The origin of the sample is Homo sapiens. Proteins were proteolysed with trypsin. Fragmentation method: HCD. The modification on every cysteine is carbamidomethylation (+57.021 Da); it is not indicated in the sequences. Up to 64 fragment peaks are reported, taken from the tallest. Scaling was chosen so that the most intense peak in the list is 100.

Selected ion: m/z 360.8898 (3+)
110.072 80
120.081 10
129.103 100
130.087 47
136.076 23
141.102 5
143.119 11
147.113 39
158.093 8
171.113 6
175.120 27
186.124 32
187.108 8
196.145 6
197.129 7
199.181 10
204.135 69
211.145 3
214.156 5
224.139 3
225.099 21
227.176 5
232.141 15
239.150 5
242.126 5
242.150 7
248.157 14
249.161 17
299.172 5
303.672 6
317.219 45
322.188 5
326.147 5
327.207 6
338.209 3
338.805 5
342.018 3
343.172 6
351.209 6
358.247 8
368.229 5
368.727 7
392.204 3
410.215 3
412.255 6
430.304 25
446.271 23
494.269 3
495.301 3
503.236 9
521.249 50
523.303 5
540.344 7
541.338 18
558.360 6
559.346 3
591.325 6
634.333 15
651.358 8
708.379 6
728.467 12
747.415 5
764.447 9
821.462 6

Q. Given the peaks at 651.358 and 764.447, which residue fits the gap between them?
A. Measured gap 113.089 versus residue mass 113.084: a match to leucine or isoleucine (L/I).

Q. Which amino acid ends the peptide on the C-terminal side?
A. It is lysine (K).

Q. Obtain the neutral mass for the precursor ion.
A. Mass (neutral) 1079.648 Da, computed as (m/z − 1.00728) × 3.

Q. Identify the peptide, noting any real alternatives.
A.
1. HSKGLQILGK (0.99)

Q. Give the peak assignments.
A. 147.113: y_1; 204.135: y_2; 317.219: y_3; 430.304: y_4; 558.360: y_5; 728.467: y_7; 225.099: b_2; 410.215: b_4; 523.303: b_5; 651.358: b_6; 764.447: b_7; 129.103: y_1-H2O; 130.087: y_1-NH3; 186.124: y_2-H2O; 187.108: y_2-NH3; 541.338: y_5-NH3; 392.204: b_4-H2O; 634.333: b_6-NH3; 747.415: b_7-NH3; 143.119: internal-GL-CO; 171.113: internal-GL; 199.181: internal-IL-CO; 214.156: internal-LQ-CO; 227.176: internal-IL; 242.150: internal-LQ; 299.172: internal-GLQ; 412.255: internal-GLQI; 110.072: imm(H)

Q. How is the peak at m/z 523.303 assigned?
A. Assignment for m/z 523.303: b_5, i.e. the first 5 residues (HSKGL), charge 1+.